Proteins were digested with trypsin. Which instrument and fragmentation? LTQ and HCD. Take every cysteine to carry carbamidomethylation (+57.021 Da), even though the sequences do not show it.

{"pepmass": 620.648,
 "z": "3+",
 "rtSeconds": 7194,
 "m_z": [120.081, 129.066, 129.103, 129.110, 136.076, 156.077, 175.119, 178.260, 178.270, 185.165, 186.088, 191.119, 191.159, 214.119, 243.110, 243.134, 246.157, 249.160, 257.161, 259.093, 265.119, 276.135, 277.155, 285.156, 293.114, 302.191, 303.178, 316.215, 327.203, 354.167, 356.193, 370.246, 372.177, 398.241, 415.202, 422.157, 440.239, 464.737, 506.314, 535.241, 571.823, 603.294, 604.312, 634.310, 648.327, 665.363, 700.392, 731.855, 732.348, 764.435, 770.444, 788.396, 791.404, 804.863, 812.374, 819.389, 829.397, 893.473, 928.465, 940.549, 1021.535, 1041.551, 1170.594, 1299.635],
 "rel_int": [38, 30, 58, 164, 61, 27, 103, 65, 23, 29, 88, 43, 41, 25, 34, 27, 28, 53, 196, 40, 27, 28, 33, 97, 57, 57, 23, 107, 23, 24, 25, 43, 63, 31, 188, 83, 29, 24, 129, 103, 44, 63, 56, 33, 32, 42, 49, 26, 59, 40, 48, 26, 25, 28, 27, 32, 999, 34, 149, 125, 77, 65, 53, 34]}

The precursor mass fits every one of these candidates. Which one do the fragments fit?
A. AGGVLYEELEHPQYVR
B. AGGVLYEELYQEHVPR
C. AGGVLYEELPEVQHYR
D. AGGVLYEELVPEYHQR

Option: D; peptide: AGGVLYEELVPEYHQR. Ion matches (b and y): 14 for A, 13 for B, 14 for C and 18 for D.

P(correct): 99%
Peak labels: 129.066 b(2), 136.076 immonium Y, 175.119 y(1), 186.088 b(3), 214.119 internal GGV, 243.134 internal EL, 249.160 internal LY-CO, 257.161 a(4), 259.093 internal EE, 265.119 internal YE-CO, 277.155 internal LY, 285.156 b(4), 293.114 internal YE, 303.178 y(2), 327.203 internal GGVL, 354.167 internal EEL-H2O, 370.246 a(5), 372.177 internal EEL, 398.241 b(5), 415.202 y(6)(2+), 422.157 internal YEE, 440.239 y(3), 464.737 y(7)(2+), 535.241 internal LYEE, 731.855 y(11)(2+), 732.348 y(5), 788.396 y(12)(2+), 812.374 y(6)-NH3, 819.389 b(8), 829.397 y(6), 928.465 y(7), 1041.551 y(8), 1170.594 y(9), 1299.635 y(10)